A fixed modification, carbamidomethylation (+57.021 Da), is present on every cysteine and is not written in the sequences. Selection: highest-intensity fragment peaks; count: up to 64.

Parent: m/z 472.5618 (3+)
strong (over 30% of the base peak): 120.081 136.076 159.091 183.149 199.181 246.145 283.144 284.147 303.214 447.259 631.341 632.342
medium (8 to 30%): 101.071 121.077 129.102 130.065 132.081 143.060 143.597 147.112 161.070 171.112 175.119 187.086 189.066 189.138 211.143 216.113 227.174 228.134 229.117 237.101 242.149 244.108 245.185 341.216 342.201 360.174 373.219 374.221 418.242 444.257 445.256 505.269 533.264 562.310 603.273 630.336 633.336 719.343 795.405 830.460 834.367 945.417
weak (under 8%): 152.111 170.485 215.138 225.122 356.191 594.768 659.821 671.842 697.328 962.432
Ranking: {"PIGWQDWDDKR": 0.99}
Chemical formula: C64H90N18O19
Cleavages seen: 9 of 10
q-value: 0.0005
Order taken from the database: G3-W4
Peaks accounted for: 101.071 is Imm-Q; 143.597 is y(2)-NH3++; 152.111 is y(2)++; 159.091 is Imm-W; 175.119 is y(1)+; 183.149 is a(2)+; 211.143 is b(2)+; 303.214 is y(2)+; 360.174 is y(5)++; 418.242 is y(3)+; 533.264 is y(4)+; 594.768 is y(9)-NH3++; 603.273 is y(9)++; 659.821 is y(10)++; 697.328 is b(6)+; 719.343 is y(5)+; 834.367 is y(6)+; 945.417 is y(7)-NH3+; 962.432 is y(7)+

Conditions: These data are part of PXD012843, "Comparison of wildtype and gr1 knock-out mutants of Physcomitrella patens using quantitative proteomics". The sample was obtained from Physcomitrium patens. The sample: material: protonema; treatment: high light; time: 1 h; mixed genotypes: wild type background (plastid roGFP2 sensor line) and gr1 knockout. Peptides were generated by digestion with trypsin. Setup: Q Exactive, HCD.